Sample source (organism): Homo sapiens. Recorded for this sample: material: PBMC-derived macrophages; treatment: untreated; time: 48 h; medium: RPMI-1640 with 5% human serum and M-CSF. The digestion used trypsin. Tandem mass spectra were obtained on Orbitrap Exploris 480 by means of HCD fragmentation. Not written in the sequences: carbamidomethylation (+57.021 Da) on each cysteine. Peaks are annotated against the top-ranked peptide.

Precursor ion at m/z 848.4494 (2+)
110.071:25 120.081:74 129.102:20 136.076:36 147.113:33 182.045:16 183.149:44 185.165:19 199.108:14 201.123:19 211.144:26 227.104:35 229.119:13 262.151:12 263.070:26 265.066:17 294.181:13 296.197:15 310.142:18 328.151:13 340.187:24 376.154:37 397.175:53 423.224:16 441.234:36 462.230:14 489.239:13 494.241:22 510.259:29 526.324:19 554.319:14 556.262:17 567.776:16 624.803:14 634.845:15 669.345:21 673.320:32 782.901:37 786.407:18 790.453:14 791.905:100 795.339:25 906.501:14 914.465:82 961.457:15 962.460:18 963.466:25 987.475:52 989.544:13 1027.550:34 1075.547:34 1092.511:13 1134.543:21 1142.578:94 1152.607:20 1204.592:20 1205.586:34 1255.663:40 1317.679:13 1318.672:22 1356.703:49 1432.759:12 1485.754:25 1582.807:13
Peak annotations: y14 2+ (791.905) | y10 (1142.578) | y8 (914.465) | y3 (397.175) | y12 (1356.703) | a2 (183.149) | y11 (1255.663) | y14-H2O 2+ (782.901) | b4 (441.234) | immonium Y (136.076) | int PE (227.104) | y9 (1027.550) | y1 (147.113) | y5 (673.320) | y4 (510.259) | b2 (211.144) | y13 (1485.754) | b3 (340.187) | b6 (669.345) | y1-H2O (129.102) | a5 (526.324) | int LS (201.123) | y6 (786.407) | y2 (310.142) | int PETID (556.262) | b4-H2O (423.224) | int PE-CO (199.108) | b5 (554.319) | int PET (328.151) | y14 (1582.807) | int ID (229.119)
Best hit: LPETIDLGALYLSM(diox)K [strong, 90%]
Molecular formula: C76H126N16O25S
Theoretical neutral mass: 1694.8801 Da
Explained intensity: 59%
Backbone bonds with an ion: 13 of 14
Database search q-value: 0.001
Protein: Pleckstrin (PLEK, P08567)
Observed mass: 1694.884 Da
Order not fixed by the main ion series: G8-A9